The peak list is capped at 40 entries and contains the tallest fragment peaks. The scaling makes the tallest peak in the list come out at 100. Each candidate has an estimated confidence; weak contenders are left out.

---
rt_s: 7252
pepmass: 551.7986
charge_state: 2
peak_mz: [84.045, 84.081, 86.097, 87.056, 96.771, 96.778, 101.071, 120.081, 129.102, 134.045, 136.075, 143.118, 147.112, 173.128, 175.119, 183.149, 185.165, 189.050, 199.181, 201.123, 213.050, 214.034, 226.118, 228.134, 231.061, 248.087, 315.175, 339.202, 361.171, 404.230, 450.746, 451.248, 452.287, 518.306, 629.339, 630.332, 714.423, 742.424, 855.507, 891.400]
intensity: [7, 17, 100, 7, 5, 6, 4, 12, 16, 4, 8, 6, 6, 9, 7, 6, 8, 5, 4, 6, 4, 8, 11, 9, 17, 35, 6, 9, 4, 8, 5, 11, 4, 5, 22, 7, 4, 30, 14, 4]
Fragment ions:
86.10 imm. L/I
248.09 y2
742.42 b7
629.34 b6
231.06 y2-NH3
84.08 imm. K-NH3
855.51 b8
120.08 imm. F
226.12 int(PQ)
228.13 int(IN)
339.20 int(PQI)
404.23 b4
87.06 imm. N
84.05 imm. Q-NH3
315.18 b6^2
452.29 int(PQII)
134.05 y1
101.07 imm. Q
361.17 y3
Putative peptide: KFGAPQIIND
Confidence: 0.99
Mods: none
Theoretical neutral mass: 1101.5819 Da
Mass error: +0.7 ppm
Observed mass: 1101.583 Da
Residues the ladder does not order: K1-A4, P5-Q6

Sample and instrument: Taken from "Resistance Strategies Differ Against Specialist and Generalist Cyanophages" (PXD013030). Conditions of this sample: organism: Synechococcus; treatment: cyanophage infection. Digestion enzyme: trypsin. Instrument: Q Exactive; fragmentation: HCD.